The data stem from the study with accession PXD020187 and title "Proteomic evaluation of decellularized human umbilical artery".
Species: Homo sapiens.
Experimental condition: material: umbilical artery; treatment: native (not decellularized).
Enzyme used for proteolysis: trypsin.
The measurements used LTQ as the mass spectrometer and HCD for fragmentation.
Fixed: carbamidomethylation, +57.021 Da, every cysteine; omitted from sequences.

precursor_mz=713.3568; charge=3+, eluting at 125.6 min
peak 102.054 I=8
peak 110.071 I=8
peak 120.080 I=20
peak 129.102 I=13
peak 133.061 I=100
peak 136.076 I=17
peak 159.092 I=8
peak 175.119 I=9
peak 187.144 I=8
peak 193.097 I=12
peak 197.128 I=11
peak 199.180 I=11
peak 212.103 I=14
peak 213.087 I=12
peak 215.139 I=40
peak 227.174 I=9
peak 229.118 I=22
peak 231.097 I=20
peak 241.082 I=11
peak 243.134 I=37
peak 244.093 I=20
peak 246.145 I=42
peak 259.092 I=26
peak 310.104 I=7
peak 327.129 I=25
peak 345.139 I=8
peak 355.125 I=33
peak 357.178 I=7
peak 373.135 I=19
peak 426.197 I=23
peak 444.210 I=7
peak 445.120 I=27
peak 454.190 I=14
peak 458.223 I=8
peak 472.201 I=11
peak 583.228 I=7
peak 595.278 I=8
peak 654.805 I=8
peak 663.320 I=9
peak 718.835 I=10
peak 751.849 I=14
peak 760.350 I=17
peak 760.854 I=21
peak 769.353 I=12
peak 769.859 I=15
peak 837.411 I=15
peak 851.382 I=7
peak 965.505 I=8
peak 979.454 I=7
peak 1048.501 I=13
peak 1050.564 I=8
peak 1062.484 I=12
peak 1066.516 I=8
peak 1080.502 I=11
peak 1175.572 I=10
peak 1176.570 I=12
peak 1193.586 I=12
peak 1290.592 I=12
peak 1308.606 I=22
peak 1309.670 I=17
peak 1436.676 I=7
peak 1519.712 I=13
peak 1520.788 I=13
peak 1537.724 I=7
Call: EENVEIHQTLDQTLLELN, 0.99
Mods: none
Error: -2.5 ppm
Intensity explained: 74%
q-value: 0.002
Termini: one end was not made by the enzyme
Order not shown by the fragments: E5-H7, L14-E16
Assigned peaks: 102.05: a1; 110.07: imm(H); 133.06: y1; 187.14: int(TL-CO); 197.13: int(TL-H2O); 199.18: int(LL-CO); 215.14: int(TL); 227.17: int(LL); 229.12: y2-NH3; 231.10: a2; 241.08: b2-H2O; 243.13: int(EI); 244.09: int(EN); 246.15: y2; 259.09: b2; 345.14: a3; 355.13: b3-H2O; 357.18: y3-H2O; 373.14: b3; 426.20: b7^2; 444.21: a4; 454.19: b4-H2O; 458.22: int(QTLD); 472.20: b4; 583.23: b5-H2O; 654.81: b11^2; 718.84: b12^2; 760.35: b13-H2O^2; 760.85: b13-NH3^2; 769.35: b13^2; 769.86: b13^2 13C; 851.38: b7; 979.45: b8; 1062.48: b9-H2O; 1080.50: b9; 1175.57: b10-H2O; 1176.57: b10-NH3; 1193.59: b10; 1290.59: b11-H2O; 1308.61: b11; 1436.68: b12; 1519.71: b13-H2O; 1520.79: y13-NH3; 1537.72: b13